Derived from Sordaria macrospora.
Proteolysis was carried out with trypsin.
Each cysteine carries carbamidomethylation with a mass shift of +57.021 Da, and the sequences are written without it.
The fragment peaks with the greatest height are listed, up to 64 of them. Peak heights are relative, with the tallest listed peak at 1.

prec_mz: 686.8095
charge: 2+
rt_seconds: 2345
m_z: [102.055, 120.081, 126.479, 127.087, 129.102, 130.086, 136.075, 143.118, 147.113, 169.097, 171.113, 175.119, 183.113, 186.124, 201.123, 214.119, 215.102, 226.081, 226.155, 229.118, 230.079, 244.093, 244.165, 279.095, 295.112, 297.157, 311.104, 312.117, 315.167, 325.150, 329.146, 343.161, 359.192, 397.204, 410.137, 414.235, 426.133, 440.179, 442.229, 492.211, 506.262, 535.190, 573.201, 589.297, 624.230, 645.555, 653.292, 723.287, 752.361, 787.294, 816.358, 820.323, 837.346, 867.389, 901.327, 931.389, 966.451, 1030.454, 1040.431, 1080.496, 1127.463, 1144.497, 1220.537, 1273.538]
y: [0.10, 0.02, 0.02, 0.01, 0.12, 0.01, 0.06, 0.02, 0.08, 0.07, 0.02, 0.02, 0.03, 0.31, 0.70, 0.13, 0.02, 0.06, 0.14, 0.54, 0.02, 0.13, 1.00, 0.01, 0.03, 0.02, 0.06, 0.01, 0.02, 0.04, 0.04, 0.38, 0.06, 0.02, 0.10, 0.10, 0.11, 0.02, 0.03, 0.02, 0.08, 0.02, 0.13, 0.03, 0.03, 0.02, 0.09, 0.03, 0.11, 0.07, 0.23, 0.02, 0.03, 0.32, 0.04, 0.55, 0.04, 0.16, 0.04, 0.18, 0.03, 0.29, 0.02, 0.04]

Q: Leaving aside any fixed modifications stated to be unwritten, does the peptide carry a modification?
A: Yes. Mods: oxidation on M7.

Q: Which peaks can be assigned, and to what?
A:
* 102.055 = imm(E)
* 120.081 = imm(F)
* 129.102 = y1-H2O
* 130.086 = y1-NH3
* 136.075 = imm(Y)
* 147.113 = y1
* 186.124 = int(NV-CO)
* 201.123 = a2
* 214.119 = int(NV)
* 215.102 = int(VD)
* 226.081 = int(EN-H2O)
* 226.155 = y2-H2O
* 229.118 = b2
* 244.093 = int(EN)
* 244.165 = y2
* 279.095 = int(DY)
* 295.112 = int(M[Oxidation]F)
* 311.104 = int(YM[Oxidation])
* 315.167 = a3
* 325.150 = b3-H2O
* 329.146 = int(NVD)
* 343.161 = b3
* 359.192 = y3
* 410.137 = int(M[Oxidation]FD)
* 414.235 = a4
* 426.133 = int(DYM[Oxidation])
* 442.229 = b4
* 492.211 = int(NVDY)
* 506.262 = y4
* 573.201 = int(DYM[Oxidation]F)
* 589.297 = y5-CH4SO
* 653.292 = y5
* 752.361 = y6-CH4SO
* 816.358 = y6
* 867.389 = y7-CH4SO
* 931.389 = y7
* 966.451 = y8-CH4SO
* 1030.454 = y8
* 1080.496 = y9-CH4SO
* 1127.463 = y9-NH3
* 1144.497 = y9
* 1273.538 = y10

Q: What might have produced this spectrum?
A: VENVDYM[Oxidation]FDPK (confidence 0.99)

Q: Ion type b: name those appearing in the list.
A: b2, b3 and b4.

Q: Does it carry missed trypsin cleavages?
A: Missed cleavages: none.

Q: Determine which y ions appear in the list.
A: y1, y2, y3, y4, y5, y6, y7, y8, y9 and y10.